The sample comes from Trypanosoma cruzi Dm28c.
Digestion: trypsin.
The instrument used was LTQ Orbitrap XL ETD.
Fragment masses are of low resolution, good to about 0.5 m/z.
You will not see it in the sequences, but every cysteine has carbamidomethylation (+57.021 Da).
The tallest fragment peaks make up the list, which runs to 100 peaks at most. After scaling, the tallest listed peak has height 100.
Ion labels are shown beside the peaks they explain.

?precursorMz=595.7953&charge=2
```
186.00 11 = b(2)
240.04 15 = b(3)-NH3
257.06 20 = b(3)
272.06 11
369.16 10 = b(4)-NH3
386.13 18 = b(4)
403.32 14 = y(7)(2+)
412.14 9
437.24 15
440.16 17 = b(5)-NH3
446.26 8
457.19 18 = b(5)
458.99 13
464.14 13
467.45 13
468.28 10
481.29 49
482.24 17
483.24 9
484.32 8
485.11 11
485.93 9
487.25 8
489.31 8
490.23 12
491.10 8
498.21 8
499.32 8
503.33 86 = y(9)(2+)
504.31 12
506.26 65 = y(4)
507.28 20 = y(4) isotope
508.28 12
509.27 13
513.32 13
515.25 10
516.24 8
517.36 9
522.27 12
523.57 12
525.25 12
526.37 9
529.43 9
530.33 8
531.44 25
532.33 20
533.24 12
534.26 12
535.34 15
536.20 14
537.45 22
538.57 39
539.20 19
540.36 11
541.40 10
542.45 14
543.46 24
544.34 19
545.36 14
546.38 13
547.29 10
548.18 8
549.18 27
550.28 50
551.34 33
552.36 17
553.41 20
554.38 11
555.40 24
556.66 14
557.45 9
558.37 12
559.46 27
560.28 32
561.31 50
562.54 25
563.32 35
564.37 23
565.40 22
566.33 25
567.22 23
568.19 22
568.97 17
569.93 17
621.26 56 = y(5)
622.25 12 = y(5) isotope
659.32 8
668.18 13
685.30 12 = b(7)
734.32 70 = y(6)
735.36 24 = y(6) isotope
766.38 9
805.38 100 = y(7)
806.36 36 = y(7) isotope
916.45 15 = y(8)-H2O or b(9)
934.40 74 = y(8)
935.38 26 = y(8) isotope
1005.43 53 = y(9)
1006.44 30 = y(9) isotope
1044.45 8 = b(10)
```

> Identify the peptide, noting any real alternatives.
NAAEALDCAKK
Conf.: 99%
Close rivals: n/a

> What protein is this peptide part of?
Succinate--CoA ligase [ADP-forming] subunit beta, mitochondrial (ECC02_005838, A0A7J6Y3Z5), residues 92 to 102; number of other genes with the same peptide: 2.

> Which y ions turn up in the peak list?
y4, y5, y6, y7, y8 and y9.

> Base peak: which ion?
mz=805.38; ion=y(7); description=the last 7 residues (ALDCAKK), charge 1+